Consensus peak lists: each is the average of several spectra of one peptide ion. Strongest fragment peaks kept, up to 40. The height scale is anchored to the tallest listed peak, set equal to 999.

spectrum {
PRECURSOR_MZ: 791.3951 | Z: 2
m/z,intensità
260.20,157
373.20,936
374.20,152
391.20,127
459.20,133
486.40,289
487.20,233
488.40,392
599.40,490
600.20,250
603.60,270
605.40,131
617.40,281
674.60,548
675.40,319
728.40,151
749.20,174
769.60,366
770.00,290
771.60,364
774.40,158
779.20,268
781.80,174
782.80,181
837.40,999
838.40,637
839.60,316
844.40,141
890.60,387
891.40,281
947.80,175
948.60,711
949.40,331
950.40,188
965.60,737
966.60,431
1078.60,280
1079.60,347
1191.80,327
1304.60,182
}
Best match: ENM(+15.99)LLQYADDIIK (99%)
Formula: C69H112N16O24S
Calculated mass: 1580.7756 Da
Backbone bonds with an ion: 8 of 12
Order taken from the database: E1-M3, D10-I11, I12-K13
Ion assignments: 260.20 -> y2, 373.20 -> y3 or b3-H2O, 391.20 -> b3, 486.40 -> b4-H2O, 488.40 -> y4, 599.40 -> b5-H2O, 603.60 -> y5, 617.40 -> b5, 674.60 -> y6, 675.40 -> y6 isotope, 728.40 -> b6-NH3, 782.80 -> p-H2O^2+, 837.40 -> y7, 838.40 -> y7 isotope, 890.60 -> b7-H2O, 891.40 -> b7-H2O isotope, 965.60 -> y8, 966.60 -> y8 isotope, 1078.60 -> y9, 1191.80 -> y10, 1304.60 -> b11-H2O

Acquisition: The analysed material came from Danio rerio. Precursors were fragmented using CID. Expect fragment mass errors of up to 0.5 m/z.